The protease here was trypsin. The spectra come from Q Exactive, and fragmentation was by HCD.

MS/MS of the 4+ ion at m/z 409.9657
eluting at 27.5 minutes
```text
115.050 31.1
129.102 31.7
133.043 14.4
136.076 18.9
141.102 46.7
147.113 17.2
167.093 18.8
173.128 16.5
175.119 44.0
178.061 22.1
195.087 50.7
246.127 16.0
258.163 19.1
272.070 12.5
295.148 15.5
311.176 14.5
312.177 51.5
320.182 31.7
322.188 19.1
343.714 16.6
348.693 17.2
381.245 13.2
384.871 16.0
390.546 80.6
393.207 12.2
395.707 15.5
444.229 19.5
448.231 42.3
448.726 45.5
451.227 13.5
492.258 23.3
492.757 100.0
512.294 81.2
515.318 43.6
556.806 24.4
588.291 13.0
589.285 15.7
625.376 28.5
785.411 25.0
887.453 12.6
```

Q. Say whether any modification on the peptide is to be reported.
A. Yes. Mods: a diglycine remnant of ubiquitin on K4 and carbamidomethylation on C8.

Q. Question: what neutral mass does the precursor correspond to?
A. 1635.834 Da, which is the difference m/z − 1.00728 multiplied by 4.

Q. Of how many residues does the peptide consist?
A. 13 residues in total.

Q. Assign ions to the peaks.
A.
| m/z | ion |
|---|---|
| 175.12 | y1+ |
| 312.18 | y2+ |
| 512.29 | y4+ |
| 625.38 | y5+ |
| 785.41 | y6+ |
| 393.21 | y6++ |
| 395.71 | y12++++ |
| 195.09 | b2+ |
| 295.15 | y2-NH3+ |
| 448.23 | y7-H2O++ |
| 448.73 | y7-NH3++ |
| 167.09 | a2+ |
| 133.04 | imm. C(cam) |

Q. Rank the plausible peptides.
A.
#1 GHSK[+114.0429]SIQC[+57.0215]LTVHR (0.99)